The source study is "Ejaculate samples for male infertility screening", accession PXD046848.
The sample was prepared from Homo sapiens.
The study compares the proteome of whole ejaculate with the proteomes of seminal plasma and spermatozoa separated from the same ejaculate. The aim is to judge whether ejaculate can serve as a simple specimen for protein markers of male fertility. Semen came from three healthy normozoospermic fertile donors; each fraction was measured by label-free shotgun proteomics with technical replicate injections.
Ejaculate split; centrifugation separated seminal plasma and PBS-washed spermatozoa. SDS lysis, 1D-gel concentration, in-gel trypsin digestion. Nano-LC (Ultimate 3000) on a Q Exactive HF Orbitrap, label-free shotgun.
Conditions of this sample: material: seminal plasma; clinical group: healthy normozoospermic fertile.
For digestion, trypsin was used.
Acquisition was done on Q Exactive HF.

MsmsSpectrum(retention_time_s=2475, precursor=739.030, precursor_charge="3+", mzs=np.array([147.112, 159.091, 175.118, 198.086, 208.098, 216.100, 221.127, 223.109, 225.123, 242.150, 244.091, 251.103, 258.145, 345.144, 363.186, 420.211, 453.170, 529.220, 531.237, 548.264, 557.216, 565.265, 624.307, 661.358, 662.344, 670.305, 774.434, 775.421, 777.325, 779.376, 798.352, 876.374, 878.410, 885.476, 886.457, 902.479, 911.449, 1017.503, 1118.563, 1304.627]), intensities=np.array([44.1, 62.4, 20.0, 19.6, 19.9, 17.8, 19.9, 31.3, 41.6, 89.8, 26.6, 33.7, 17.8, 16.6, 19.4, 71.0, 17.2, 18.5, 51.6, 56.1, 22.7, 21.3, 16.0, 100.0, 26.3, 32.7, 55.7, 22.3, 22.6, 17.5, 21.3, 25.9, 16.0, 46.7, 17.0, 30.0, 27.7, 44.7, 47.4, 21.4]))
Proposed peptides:
#1 LQSGTHC[Propionamide]LWTDQLLQGSEK	fairly confident
Molecular formula: C95H151N27O32S
Explained intensity: 67%
Bonds covered: 13 of 18
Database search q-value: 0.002
Source protein: Metalloproteinase inhibitor 1 (TIMP1, P01033)
Residues: 162-180
Species: Homo sapiens
Measured neutral mass: 2214.068 Da
Peak assignments: y1 at 147.112 | immonium W at 159.091 | b2-NH3 at 225.123 | b2 at 242.150 | int. DQ at 244.091 | y2-H2O at 258.145 | y3 at 363.186 | y4 at 420.211 | y5-NH3 at 531.237 | y5 at 548.264 | b6 at 624.307 | y6 at 661.358 | y7 at 774.434 | b7 at 798.352 | y8-NH3 at 885.476 | y8 at 902.479 | b8 at 911.449 | y9 at 1017.503 | y10 at 1118.563 | y11 at 1304.627